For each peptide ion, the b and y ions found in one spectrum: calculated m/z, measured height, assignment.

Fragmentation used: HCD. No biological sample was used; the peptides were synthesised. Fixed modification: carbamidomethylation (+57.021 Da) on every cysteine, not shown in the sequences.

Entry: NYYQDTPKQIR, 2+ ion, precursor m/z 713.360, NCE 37
[
175.119 | 306 y1
278.114 | 482 b2
288.203 | 148 y2
321.208 | 68 y5++
371.732 | 60 y6++
416.262 | 151 y3
429.246 | 12 y7++
441.177 | 343 b3
493.275 | 71 y8++
544.357 | 78 y4
574.807 | 166 y9++
641.409 | 913 y5
656.338 | 30 y10++
742.457 | 999 y6
857.484 | 732 y7
985.543 | 673 y8
1148.606 | 530 y9
1311.669 | 9 y10
]

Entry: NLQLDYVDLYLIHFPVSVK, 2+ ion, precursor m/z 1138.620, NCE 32
[
147.113 | 137 y1
228.134 | 423 b2
333.213 | 219 y3
356.193 | 945 b3
469.277 | 151 b4
529.334 | 999 y5
584.304 | 285 b5
676.403 | 443 y6
747.367 | 162 b6
813.462 | 621 y7
846.436 | 97 b7
926.546 | 340 y8
1025.056 | 141 y17++
1039.630 | 315 y9
1074.547 | 84 b9
1202.693 | 294 y10
1315.777 | 194 y11
1430.804 | 520 y12
1529.873 | 312 y13
1692.936 | 140 y14
1807.963 | 163 y15
1921.047 | 167 y16
]

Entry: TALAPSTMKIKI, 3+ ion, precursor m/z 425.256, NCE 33
[
132.102 | 159 y1
173.092 | 706 b2
187.144 | 24 y3++
260.197 | 276 y2
286.176 | 127 b3
357.213 | 19 b4
367.236 | 18 y6++
373.281 | 70 y3
410.752 | 63 y7++
459.278 | 999 y8++
494.797 | 166 y9++
501.376 | 115 y4
632.416 | 122 y5
733.464 | 257 y6
820.496 | 513 y7
917.549 | 329 y8
988.586 | 69 y9
]

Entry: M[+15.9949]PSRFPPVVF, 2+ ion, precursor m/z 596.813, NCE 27
[
166.086 | 243 y1
245.095 | 27 b2
265.155 | 337 y2
318.152 | 47 b5++
332.127 | 6 b3
366.679 | 289 b6++
415.205 | 413 b7++
461.276 | 28 y4
464.739 | 681 b8++
488.229 | 44 b4
514.273 | 322 b9++
523.295 | 7 y9++
558.329 | 75 y5
635.297 | 132 b5
705.397 | 10 y6
732.350 | 32 b6
861.498 | 12 y7
928.471 | 999 b8
948.530 | 34 y8
1027.539 | 221 b9
1045.583 | 36 y9
]